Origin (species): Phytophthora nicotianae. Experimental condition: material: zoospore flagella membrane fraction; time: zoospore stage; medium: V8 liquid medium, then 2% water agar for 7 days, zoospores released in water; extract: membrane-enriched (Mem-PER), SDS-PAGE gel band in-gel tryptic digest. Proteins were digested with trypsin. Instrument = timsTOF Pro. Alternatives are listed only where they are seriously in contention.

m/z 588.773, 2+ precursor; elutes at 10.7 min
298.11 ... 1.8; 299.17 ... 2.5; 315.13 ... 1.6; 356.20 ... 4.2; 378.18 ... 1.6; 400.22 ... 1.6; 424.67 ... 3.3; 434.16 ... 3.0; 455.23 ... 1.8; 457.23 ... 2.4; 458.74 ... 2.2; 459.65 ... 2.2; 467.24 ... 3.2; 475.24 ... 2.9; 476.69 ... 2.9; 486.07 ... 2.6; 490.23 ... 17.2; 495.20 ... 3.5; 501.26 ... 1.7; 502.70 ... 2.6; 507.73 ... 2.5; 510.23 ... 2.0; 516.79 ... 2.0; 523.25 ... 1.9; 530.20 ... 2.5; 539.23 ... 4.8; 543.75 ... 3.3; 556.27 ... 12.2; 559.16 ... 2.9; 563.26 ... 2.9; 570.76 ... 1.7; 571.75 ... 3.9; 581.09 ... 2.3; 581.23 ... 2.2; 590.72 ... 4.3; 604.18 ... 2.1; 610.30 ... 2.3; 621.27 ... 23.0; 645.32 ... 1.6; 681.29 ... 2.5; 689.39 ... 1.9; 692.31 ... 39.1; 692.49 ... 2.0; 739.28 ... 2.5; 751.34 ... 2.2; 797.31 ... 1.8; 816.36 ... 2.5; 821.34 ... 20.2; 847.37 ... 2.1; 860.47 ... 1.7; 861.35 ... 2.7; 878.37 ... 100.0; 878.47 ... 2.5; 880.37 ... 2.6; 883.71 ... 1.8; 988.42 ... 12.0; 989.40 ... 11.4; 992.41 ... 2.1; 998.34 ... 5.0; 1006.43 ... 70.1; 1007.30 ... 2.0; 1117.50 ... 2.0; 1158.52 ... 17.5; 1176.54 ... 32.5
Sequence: GLQGEAMEGRE
Assignment confidence: 0.99
Formula: C46H77N15O19S; Calculated mass: 1175.5241 Da; Share of listed intensity explained: 72%; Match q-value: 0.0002; Specificity: one end was not made by the enzyme; Order not fixed by the main ion series: G1-L2, G9-E11
Assignments: 299.17 (b(3)), 315.13 (QGE internal), 490.23 (y(4)), 495.20 (y(9)-NH3++), 556.27 (b(6)), 621.27 (y(5)), 692.31 (y(6)), 816.36 (b(8)), 821.34 (y(7)), 861.35 (y(8)-NH3), 878.37 (y(8)), 988.42 (y(9)-H2O), 989.40 (y(9)-NH3), 1006.43 (y(9)), 1176.54 (precursor)